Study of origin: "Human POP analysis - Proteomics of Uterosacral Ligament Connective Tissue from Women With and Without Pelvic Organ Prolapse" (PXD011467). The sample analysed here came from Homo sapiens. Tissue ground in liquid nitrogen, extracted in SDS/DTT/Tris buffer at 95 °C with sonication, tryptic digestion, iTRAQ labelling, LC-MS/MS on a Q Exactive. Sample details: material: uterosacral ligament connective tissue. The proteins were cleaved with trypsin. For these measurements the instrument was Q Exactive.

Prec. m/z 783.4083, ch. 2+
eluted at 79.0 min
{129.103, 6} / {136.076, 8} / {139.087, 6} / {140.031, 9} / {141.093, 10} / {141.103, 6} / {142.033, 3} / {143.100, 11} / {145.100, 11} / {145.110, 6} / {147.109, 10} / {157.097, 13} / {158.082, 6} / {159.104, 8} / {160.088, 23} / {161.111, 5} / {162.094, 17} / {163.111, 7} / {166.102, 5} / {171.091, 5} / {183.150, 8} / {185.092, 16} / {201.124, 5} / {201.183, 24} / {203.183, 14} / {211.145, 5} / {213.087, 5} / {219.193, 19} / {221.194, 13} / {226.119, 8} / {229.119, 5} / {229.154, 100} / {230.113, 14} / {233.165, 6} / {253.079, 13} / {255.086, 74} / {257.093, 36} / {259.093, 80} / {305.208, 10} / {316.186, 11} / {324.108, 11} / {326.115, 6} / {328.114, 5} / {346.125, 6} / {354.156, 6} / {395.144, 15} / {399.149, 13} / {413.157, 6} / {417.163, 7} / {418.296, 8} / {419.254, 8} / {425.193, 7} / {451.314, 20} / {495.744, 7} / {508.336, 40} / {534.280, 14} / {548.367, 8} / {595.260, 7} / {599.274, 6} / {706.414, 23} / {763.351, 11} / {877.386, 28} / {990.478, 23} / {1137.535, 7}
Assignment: (itraq8)-NDNDNIFLSPL (99%)
Molecular formula: C62[13C]7H108N17[15N]O23 | Error: -1.2 ppm | Bonds covered: 8 of 10 | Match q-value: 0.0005 | Protein match: Antithrombin-III (SERPINC1, P01008) | Protein positions: 103-113 | Protein's organism: Homo sapiens | Termini: one end was not made by the enzyme
Explained peaks:
{129.103, 6} [?] / {136.076, 8} [?] / {139.087, 6} [?] / {140.031, 9} [?] / {141.093, 10} [?] / {141.103, 6} [?] / {142.033, 3} [?] / {143.100, 11} [?] / {145.100, 11} [?] / {145.110, 6} [?] / {147.109, 10} [?] / {157.097, 13} [?] / {158.082, 6} [?] / {159.104, 8} [?] / {160.088, 23} [?] / {161.111, 5} [?] / {162.094, 17} [?] / {163.111, 7} [?] / {166.102, 5} [?] / {171.091, 5} [?] / {183.150, 8} [?] / {185.092, 16} [?] / {201.124, 5} [?] / {201.183, 24} [?] / {203.183, 14} [?] / {211.145, 5} [y2-H2O] / {213.087, 5} [?] / {219.193, 19} [?] / {221.194, 13} [?] / {226.119, 8} [?] / {229.119, 5} [?] / {229.154, 100} [y2] / {230.113, 14} [?] / {233.165, 6} [?] / {253.079, 13} [?] / {255.086, 74} [?] / {257.093, 36} [?] / {259.093, 80} [?] / {305.208, 10} [?] / {316.186, 11} [y3] / {324.108, 11} [?] / {326.115, 6} [?] / {328.114, 5} [?] / {346.125, 6} [?] / {354.156, 6} [?] / {395.144, 15} [?] / {399.149, 13} [?] / {413.157, 6} [?] / {417.163, 7} [?] / {418.296, 8} [?] / {419.254, 8} [b1] / {425.193, 7} [?] / {451.314, 20} [?] / {495.744, 7} [?] / {508.336, 40} [?] / {534.280, 14} [b2] / {548.367, 8} [?] / {595.260, 7} [?] / {599.274, 6} [?] / {706.414, 23} [?] / {763.351, 11} [b4] / {877.386, 28} [b5] / {990.478, 23} [b6] / {1137.535, 7} [b7]